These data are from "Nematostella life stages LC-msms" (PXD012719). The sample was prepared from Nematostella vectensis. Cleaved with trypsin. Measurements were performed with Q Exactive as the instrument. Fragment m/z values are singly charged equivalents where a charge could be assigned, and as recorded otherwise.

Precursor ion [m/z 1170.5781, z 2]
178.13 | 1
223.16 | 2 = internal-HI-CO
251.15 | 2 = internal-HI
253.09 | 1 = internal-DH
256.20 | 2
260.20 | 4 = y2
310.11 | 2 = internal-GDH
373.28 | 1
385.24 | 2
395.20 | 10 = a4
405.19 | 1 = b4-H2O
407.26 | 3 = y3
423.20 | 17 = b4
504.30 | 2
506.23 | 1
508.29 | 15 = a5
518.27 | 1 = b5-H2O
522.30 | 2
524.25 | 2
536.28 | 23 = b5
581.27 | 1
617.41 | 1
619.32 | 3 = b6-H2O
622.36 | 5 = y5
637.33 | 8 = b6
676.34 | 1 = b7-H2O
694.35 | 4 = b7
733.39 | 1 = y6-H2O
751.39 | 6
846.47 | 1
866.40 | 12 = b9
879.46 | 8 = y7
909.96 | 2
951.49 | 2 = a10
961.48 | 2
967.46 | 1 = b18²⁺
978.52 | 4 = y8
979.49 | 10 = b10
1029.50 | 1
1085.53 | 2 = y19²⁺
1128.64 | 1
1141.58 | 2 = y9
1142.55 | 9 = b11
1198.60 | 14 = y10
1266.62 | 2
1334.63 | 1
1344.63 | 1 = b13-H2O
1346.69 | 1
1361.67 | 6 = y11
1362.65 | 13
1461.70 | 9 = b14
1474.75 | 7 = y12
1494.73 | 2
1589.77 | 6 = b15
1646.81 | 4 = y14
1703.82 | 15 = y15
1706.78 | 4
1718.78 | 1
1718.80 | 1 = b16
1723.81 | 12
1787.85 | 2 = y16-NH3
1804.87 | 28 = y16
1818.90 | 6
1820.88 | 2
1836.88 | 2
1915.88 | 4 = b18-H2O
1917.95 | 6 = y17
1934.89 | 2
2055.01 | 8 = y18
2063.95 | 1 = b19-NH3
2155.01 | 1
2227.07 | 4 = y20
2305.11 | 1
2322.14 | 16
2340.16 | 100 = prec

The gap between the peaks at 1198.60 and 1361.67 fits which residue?
The gap equals 163.07 and corresponds to tyrosine (Y), which has a residue mass of 163.06.

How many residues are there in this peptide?
Its length is 21 residues.

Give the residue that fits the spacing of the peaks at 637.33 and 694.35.
Observed difference: 57.02. Matching residue: glycine (G). Residue mass: 57.02.

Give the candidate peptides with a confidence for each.
1) IGDHITGGDIYGYVQENTFIK, 99%

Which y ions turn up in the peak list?
y2, y3, y5, y7, y8, y9, y10, y11, y12, y14, y15, y16, y17, y18, y19 and y20.